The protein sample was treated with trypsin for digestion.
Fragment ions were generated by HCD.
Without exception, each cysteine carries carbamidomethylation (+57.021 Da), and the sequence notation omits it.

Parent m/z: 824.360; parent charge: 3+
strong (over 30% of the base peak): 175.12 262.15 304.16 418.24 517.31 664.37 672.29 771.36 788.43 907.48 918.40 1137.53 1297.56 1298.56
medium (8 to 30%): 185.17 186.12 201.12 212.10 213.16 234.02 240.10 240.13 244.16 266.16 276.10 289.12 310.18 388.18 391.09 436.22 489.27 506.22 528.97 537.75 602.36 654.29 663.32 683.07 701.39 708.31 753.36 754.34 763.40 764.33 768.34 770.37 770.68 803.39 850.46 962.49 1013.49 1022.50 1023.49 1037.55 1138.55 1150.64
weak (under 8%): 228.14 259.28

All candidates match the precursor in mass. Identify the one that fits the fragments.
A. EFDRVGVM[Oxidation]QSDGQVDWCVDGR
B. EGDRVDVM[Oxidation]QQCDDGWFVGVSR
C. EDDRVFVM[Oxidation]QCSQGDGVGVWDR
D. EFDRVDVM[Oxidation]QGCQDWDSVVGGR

EGDRVDVM[Oxidation]QQCDDGWFVGVSR, listed as B.

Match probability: 99%
Peak identities: [(175.12, "y1"), (262.15, "y2"), (276.10, "internal-M[Oxidation]Q"), (391.09, "internal-CDD"), (418.24, "y4"), (517.31, "y5"), (654.29, "b6-H2O"), (664.37, "y6"), (672.29, "b6"), (754.34, "b7-NH3"), (768.34, "y13-H2O²⁺"), (771.36, "b7"), (850.46, "y7"), (907.48, "y8"), (918.40, "b8"), (1022.50, "y9"), (1137.53, "y10"), (1297.56, "y11"), (1298.56, "y11 13C")]